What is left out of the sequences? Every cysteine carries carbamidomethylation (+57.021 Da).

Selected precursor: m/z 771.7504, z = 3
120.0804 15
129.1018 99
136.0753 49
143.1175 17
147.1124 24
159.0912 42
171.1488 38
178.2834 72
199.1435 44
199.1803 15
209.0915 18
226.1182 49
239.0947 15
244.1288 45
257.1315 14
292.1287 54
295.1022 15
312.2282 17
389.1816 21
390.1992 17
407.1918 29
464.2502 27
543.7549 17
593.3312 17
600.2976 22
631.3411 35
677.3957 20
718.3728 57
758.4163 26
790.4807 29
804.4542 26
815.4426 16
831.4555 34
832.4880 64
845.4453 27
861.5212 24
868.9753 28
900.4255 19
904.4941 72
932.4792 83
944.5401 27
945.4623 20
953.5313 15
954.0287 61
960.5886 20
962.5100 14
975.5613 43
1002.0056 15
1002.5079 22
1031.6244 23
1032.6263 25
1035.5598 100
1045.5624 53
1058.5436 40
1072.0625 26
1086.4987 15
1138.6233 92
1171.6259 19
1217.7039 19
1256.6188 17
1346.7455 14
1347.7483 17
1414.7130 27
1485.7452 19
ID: GIPESMRGELWLLLSGAINEK
Confidence: 0.90
PTMs: none
Calculated monoisotopic mass: 2312.2199 Da
Precursor mass error: +4.1 ppm
Matched intensity: 19%
Bond coverage: 8 of 20
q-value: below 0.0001
From protein: TBC1 domain family member 9 (TBC1D9, Q6ZT07)
Protein's organism: Homo sapiens
Precursor neutral mass: 2312.229 Da
Residues the ladder does not order: G1-I2, P3-W11, G16-I18, N19-E20
Peaks accounted for:
120.0804 15 ?
129.1018 99 y1-H2O
136.0753 49 ?
143.1175 17 a2
147.1124 24 y1
159.0912 42 Imm-W
171.1488 38 ?
178.2834 72 ?
199.1435 44 ?
199.1803 15 ?
209.0915 18 ?
226.1182 49 ?
239.0947 15 ?
244.1288 45 ?
257.1315 14 ?
292.1287 54 ?
295.1022 15 ?
312.2282 17 ?
389.1816 21 ?
390.1992 17 y3
407.1918 29 ?
464.2502 27 ?
543.7549 17 ?
593.3312 17 ?
600.2976 22 ?
631.3411 35 y6
677.3957 20 ?
718.3728 57 y7
758.4163 26 ?
790.4807 29 ?
804.4542 26 ?
815.4426 16 ?
831.4555 34 y8
832.4880 64 ?
845.4453 27 ?
861.5212 24 ?
868.9753 28 ?
900.4255 19 ?
904.4941 72 ?
932.4792 83 ?
944.5401 27 y9
945.4623 20 ?
953.5313 15 ?
954.0287 61 ?
960.5886 20 ?
962.5100 14 ?
975.5613 43 ?
1002.0056 15 ?
1002.5079 22 ?
1031.6244 23 ?
1032.6263 25 ?
1035.5598 100 ?
1045.5624 53 ?
1058.5436 40 ?
1072.0625 26 y19(2+)
1086.4987 15 ?
1138.6233 92 ?
1171.6259 19 ?
1217.7039 19 ?
1256.6188 17 b11
1346.7455 14 ?
1347.7483 17 ?
1414.7130 27 ?
1485.7452 19 ?
Probably co-isolated: DKYVAEFLEWAKPFTQLVK, charge 3, m/z 771.42; its peaks: b2 (244.13); b3 (407.19); y7 (832.49); y8 (960.59); y9 (1031.62); y10 (1217.70); y11 (1346.75)

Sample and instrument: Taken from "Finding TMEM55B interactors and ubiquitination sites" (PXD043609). organism=Homo sapiens. Experimental condition: strain: U2OS; material: cells; genotype: overexpression of TMEM55B-GFP; extract: GFP immunoprecipitation, gel bands. For digestion, trypsin was used. MS/MS on Orbitrap Fusion Lumos, fragmentation by HCD.